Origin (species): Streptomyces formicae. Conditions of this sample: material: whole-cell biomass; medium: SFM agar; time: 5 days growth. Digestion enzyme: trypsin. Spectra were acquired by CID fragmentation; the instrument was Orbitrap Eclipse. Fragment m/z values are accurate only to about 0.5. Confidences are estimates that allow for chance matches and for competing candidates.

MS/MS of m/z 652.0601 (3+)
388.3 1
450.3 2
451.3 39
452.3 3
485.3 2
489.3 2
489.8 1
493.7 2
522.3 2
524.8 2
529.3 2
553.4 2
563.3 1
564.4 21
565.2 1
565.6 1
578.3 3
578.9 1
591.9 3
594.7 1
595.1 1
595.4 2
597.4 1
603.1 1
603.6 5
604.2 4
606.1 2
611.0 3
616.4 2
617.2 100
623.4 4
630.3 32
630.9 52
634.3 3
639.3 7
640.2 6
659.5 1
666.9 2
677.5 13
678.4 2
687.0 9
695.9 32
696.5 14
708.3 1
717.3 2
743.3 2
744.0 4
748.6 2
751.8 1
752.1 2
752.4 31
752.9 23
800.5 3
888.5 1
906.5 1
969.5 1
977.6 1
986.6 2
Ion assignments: 451.3 [y1+], 452.3 [y1+ isotope], 564.4 [y2+], 565.2 [y2+ isotope], 617.2 [y11++], 630.3 [b12-H2O++], 634.3 [b3+], 639.3 [b12++], 677.5 [y3+], 678.4 [y3+ isotope], 687.0 [b13-H2O++], 695.9 [b13++], 748.6 [y4+], 752.4 [b14++]
Match: [TMTpro]-VVMSGAGAAGTAILK[TMTpro] (secure, 99%)
Mods: a TMTpro tag on the N-terminus and a TMTpro tag on K15; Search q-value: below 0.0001; Observed mass: 1953.158 Da